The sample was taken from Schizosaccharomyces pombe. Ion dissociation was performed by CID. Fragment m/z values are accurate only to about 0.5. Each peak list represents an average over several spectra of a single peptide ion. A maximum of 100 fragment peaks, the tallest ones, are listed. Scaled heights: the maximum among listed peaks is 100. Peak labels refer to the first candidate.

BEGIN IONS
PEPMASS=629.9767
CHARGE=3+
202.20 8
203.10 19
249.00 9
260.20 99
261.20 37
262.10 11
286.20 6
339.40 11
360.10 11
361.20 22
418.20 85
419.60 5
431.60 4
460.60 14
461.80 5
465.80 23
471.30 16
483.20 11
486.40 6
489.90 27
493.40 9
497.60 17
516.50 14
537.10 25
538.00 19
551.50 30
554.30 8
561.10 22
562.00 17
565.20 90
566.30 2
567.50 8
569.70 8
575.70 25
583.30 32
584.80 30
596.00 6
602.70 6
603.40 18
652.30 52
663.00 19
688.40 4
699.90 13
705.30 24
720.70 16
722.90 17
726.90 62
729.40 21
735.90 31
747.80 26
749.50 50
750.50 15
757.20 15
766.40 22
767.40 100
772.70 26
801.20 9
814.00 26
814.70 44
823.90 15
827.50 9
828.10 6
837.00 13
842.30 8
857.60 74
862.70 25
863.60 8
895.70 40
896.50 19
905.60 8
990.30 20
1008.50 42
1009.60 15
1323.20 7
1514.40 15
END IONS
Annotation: 767.40 [y7+]; 565.20 [y5+]; 418.20 [y4+]; 857.60 [b15++]; 726.90 [b12-H2O++]; 652.30 [y6+]; 1008.50 [b8+]; 735.90 [b12++]; 814.00 [b14++]; 361.20 [y3+]; 766.40 [b6+]; 561.10 [b9++]; 603.40 [b5+]; 497.60 [y9++]; 1009.60 [b8+ isotope]; 699.90 [y12++]; 827.50 [y14-H2O++]; 431.60 [y8-H2O++]; 566.30 [y5+ isotope]
Top hit: SEC[Carbamidomethyl]LLYELLDSFGVSR
Reliability: confident, 99%
Not ruled out: none found
Modifications: carbamidomethylation on C3
Elemental formula: C83H130N20O28S
Theoretical neutral mass: 1886.9084 Da
Share of listed intensity explained: 41%
Order taken from the database: S1-L4